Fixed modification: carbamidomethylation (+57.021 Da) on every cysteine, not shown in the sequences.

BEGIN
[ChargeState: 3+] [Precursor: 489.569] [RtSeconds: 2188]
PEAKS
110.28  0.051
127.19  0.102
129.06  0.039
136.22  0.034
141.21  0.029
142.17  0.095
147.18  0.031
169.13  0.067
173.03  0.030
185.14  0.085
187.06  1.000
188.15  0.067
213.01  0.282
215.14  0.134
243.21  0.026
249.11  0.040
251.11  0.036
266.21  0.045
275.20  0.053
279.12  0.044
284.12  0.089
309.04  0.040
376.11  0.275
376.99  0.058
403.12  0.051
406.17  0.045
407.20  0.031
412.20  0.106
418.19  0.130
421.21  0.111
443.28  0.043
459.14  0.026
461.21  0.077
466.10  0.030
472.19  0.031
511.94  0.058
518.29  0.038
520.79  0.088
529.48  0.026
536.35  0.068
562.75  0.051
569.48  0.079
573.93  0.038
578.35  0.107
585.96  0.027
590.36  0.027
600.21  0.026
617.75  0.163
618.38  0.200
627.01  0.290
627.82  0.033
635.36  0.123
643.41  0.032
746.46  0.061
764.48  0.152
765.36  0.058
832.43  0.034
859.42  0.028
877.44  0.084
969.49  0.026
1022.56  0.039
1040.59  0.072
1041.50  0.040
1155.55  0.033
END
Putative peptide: DVPDYIEVDHHK
How sure: very high
Modified residues: none; Chemical formula: C65H95N17O22; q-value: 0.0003; From protein: Small ribosomal subunit protein uS4 (rpsD, A9W966); Taxon: Methylorubrum extorquens; Observed mass: 1465.685 Da; Order not shown by the fragments: D1-V2
Peak assignments:
* 147.18 = y1
* 284.12 = y2
* 421.21 = y3
* 536.35 = y4
* 635.36 = y5
* 764.48 = y6
* 877.44 = y7
* 1040.59 = y8
* 520.79 = y8(2+)
* 1155.55 = y9
* 578.35 = y9(2+)
* 627.01 = y10(2+)
* 418.19 = y10(3+)
* 215.14 = b2
* 590.36 = b5
* 832.43 = b7
* 266.21 = y2-H2O
* 518.29 = y4-H2O
* 617.75 = y10-H2O(2+)
* 187.06 = a2
* 618.38 = y5-NH3 or y10-NH3(2+)
* 110.28 = immonium H
* 136.22 = immonium Y
* 765.36 = y6 M+1
* 1041.50 = y8 M+1

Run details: Sample species: Methylorubrum extorquens PA1. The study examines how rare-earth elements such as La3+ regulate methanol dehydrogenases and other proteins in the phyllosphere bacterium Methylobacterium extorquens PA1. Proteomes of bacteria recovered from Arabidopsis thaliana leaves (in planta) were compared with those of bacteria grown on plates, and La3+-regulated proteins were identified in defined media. The sample: strain: PA1; material: bacterial cells. The digesting enzyme was trypsin. Run on Orbitrap Fusion, fragmented with HCD. Fragments were measured at unit resolution, so match them within 0.5 m/z.